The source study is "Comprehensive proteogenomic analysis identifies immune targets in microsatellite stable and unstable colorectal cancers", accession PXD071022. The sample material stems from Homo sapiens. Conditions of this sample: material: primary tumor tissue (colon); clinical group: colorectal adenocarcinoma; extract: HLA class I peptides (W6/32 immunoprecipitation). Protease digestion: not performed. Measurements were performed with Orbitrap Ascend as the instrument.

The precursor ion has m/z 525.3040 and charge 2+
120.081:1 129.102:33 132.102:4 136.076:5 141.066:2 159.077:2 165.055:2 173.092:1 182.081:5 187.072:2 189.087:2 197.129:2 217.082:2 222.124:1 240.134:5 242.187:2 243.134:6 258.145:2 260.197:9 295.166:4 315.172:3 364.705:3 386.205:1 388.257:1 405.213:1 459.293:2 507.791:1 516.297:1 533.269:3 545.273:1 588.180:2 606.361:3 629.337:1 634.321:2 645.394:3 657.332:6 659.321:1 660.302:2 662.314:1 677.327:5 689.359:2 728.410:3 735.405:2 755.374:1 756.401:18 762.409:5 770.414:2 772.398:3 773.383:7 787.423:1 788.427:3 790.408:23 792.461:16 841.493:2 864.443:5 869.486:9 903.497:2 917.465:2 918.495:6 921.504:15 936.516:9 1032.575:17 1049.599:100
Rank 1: KEFGTNIKL (almost certain)
PTMs: none | Chemical formula: C48H80N12O14 | Share of listed intensity explained: 54% | Cleavages seen: 6 of 8 | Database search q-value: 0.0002
Explained peaks: 1049.599 p+ | 790.408 b7+ | 792.461 y7+ | 921.504 y8+ | 260.197 y2+ | 773.383 b7-NH3+ | 240.134 b2-H2O+ | 677.327 b6+ | 762.409 a7+ | 132.102 y1+ | 772.398 b7-H2O+ | 645.394 y6+ | 903.497 y8-H2O+ | 242.187 y2-H2O+ | 660.302 b6-NH3+ | 258.145 b2+ | 120.081 F immonium | 386.205 GTNI internal | 405.213 b3+ | 516.297 p-H2O++ | 659.321 b6-H2O+ | 545.273 b5-H2O+
Looks chimeric with: GEEEFAGAKL, 2+, precursor 525.76. Ions: 187.072 b2+ | 388.257 y4+ | 459.293 y5+ | 606.361 y6+ | 735.405 y7+ | 864.443 y8+